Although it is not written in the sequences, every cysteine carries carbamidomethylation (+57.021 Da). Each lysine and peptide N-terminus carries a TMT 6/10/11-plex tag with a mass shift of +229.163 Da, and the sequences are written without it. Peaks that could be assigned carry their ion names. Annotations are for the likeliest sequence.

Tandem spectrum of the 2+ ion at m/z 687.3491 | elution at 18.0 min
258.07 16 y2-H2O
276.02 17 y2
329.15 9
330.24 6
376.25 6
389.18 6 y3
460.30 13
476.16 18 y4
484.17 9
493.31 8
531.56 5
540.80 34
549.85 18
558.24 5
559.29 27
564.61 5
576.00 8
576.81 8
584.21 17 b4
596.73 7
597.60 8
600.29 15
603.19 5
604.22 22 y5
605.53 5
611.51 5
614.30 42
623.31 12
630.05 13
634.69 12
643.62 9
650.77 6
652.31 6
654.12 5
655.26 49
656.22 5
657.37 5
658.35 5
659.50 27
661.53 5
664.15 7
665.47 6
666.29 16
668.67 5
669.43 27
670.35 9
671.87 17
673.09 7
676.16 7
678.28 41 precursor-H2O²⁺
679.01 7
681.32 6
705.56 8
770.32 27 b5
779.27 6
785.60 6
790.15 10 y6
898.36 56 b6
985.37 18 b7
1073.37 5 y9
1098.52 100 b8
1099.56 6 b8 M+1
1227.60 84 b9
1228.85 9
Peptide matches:
  AGPEWQSLEQ, near certain
Modified residues: only the fixed ones
Theoretical neutral mass: 1372.6826 Da
Precursor error: +0.8 ppm
Matched intensity: 44%
Backbone bonds with an ion: 7 of 9
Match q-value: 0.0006
Species: Mus musculus
Precursor neutral mass: 1372.684 Da
Cleavage: one end was not made by the enzyme

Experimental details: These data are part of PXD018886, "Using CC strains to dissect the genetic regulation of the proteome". Organism of origin: Mus musculus. Recorded for this sample: material: liver; strain: Collaborative Cross inbred strains (mixed); mixed: 10 Collaborative Cross mice of both sexes plus pooled reference channel. Proteolysis: trypsin. The instrument was Orbitrap Fusion Lumos, and the fragmentation method was CID. Fragment masses are of low resolution, good to about 0.5 m/z.